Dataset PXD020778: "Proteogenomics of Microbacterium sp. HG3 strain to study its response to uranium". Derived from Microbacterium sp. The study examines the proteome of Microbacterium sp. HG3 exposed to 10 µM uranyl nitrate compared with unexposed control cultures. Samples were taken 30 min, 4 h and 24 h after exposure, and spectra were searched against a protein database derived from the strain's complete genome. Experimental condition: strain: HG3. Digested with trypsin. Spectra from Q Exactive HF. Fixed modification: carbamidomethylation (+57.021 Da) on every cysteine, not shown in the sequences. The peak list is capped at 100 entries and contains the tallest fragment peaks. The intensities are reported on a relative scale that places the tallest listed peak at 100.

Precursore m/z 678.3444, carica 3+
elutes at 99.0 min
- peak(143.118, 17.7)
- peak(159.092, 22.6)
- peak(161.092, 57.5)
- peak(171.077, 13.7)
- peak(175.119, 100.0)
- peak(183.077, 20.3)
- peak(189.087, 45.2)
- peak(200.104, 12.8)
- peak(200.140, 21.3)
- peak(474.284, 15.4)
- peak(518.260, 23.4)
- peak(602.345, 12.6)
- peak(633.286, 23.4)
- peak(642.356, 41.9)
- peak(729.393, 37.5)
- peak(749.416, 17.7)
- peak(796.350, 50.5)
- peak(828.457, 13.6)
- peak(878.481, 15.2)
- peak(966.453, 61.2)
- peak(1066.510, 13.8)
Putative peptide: TSESLVHTLVGLYDDVER 90%
Elemental formula: C88H141N23O32
Theoretical neutral mass: 2032.0113 Da
Precursor error: +0.0 ppm
Explained intensity: 59%
Bonds covered: 6 of 17
Measured neutral mass: 2032.011 Da
Ions assigned: 161.092 = a2, 171.077 = b2-18, 175.119 = y1, 189.087 = b2, 518.260 = y4, 633.286 = y5, 796.350 = y6, 966.453 = y8